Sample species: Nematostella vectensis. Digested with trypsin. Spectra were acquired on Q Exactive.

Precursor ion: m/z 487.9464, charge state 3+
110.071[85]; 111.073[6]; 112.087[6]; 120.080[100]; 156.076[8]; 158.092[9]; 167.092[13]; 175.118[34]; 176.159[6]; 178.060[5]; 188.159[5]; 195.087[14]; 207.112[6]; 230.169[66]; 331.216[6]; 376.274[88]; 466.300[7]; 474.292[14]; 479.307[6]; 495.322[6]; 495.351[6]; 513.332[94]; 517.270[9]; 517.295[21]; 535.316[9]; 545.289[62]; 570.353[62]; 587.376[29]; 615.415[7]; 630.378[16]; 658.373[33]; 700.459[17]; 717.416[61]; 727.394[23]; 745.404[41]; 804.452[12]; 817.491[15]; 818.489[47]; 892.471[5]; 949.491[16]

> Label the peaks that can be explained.
y1+ 376.274; y2+ 513.332; y3+ 570.353; y4+ 717.416; y5+ 804.452; b2+ 545.289; b3+ 658.373; b4+ 745.404; b5+ 892.471; b6+ 949.491; y2-H2O+ 495.322; b4-H2O+ 727.394; a1+ 331.216; a2+ 517.295; a3+ 630.378; int GH-CO 167.092; int GH 195.087; immonium H 110.071; immonium F 120.080; intact tag 230.169; immonium H M+1 111.073

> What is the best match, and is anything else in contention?
[+229.1629]-EWLSFGHK[+229.1629]
Estimated confidence: almost certain

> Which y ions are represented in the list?
y1, y2, y3, y4 and y5.

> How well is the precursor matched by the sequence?
Referenced to the computed m/z of 487.9467, the error is -0.6 ppm.